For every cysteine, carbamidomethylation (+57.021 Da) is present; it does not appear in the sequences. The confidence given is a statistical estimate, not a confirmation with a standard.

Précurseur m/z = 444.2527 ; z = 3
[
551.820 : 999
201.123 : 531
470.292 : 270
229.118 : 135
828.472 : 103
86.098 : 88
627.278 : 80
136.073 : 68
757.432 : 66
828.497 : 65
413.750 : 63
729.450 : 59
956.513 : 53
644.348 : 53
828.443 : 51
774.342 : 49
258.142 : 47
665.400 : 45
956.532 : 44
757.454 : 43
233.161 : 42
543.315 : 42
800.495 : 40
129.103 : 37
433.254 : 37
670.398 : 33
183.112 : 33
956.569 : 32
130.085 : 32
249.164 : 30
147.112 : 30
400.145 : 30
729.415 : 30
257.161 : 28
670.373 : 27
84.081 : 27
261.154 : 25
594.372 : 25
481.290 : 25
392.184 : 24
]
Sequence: DLYIRPNIAQK
Posterior probability: 99%
Share of listed intensity explained: 73% | Bonds covered: 5 of 10 | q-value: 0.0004 | Protein: FACT complex subunit SPT16 (SUPT16H, Q9Y5B9) | Residues the ladder does not order: D1-L2, P6-Q10
Identified fragments:
84.081 Imm-K-NH3
86.098 Imm-L/I
129.103 y1-H2O
130.085 y1-NH3
136.073 Imm-Y
147.112 y1
201.123 a2
229.118 b2
257.161 y2-H2O
258.142 y2-NH3
392.184 b3
413.750 y7++
433.254 int. YIR
470.292 y8++
481.290 int. IRPN
543.315 y9-NH3++
551.820 y9++
644.348 b5-NH3
670.398 y6

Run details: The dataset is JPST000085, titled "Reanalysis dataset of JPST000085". The specimen is from Homo sapiens. Recorded for this sample: strain: 585A1 induced pluripotent stem cell line; material: cells. Enzymatic digestion was performed using trypsin. The spectra were recorded on TripleTOF 5600.